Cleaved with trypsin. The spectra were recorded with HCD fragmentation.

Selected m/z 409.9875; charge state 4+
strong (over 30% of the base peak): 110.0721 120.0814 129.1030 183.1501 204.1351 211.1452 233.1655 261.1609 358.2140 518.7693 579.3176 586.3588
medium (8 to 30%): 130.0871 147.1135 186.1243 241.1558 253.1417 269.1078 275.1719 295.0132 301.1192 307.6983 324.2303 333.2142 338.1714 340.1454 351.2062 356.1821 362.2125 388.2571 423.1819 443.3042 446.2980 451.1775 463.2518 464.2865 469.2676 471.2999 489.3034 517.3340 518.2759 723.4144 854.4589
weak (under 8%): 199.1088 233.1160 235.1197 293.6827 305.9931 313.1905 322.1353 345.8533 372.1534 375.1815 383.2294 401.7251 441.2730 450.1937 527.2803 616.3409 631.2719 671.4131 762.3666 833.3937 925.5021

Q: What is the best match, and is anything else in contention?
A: LFPLIQAMHPTLAGK, probability 99%

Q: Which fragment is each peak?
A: 110.0721 is immonium H | 120.0814 is immonium F | 129.1030 is y1-H2O | 130.0871 is y1-NH3 | 147.1135 is y1 | 183.1501 is PL-CO internal | 186.1243 is y2-H2O | 199.1088 is PT internal | 204.1351 is y2 | 211.1452 is PL internal | 233.1655 is a2 | 235.1197 is HP internal | 261.1609 is b2 | 269.1078 is MH internal | 275.1719 is y3 | 293.6827 is y6²⁺ | 313.1905 is IQA internal | 324.2303 is PLI internal | 340.1454 is AMH internal | 358.2140 is b3 | 362.2125 is y7²⁺ | 383.2294 is PTLA internal | 388.2571 is y4 | 443.3042 is a4 | 463.2518 is y9²⁺ | 471.2999 is b4 | 489.3034 is y5 | 518.2759 is y10-H2O²⁺ | 518.7693 is y10-NH3²⁺ | 527.2803 is y10²⁺ | 586.3588 is y6 | 616.3409 is b11-H2O²⁺ | 723.4144 is y7 | 854.4589 is y8 | 925.5021 is y9